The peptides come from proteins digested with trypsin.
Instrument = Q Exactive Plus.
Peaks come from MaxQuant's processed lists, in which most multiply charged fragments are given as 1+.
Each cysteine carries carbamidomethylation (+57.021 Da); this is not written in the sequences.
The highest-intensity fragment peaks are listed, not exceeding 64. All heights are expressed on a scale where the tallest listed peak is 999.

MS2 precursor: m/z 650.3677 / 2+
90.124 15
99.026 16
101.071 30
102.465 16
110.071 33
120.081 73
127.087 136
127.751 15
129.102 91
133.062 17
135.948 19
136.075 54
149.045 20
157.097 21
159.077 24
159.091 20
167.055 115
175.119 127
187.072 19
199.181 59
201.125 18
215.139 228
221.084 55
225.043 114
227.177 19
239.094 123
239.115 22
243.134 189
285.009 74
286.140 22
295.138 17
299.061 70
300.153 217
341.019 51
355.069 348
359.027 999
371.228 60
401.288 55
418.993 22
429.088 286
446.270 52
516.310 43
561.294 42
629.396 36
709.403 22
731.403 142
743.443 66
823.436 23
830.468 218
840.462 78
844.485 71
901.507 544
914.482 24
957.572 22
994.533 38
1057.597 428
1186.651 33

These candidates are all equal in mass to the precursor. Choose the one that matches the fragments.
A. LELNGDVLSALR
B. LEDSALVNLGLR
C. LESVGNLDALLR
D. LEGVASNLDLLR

Answer: D
Matched b and y fragment ions: 6 for A, 4 for B, 5 for C and 11 for D.

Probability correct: 0.99
Peak assignments: 175.12 y1; 215.14 a2; 243.13 b2; 286.14 int. EGV; 300.15 b3; 401.29 y3; 516.31 y4; 629.40 y5; 743.44 y6; 830.47 y7; 901.51 y8; 994.53 b10-H2O; 1057.60 y10; 1186.65 y11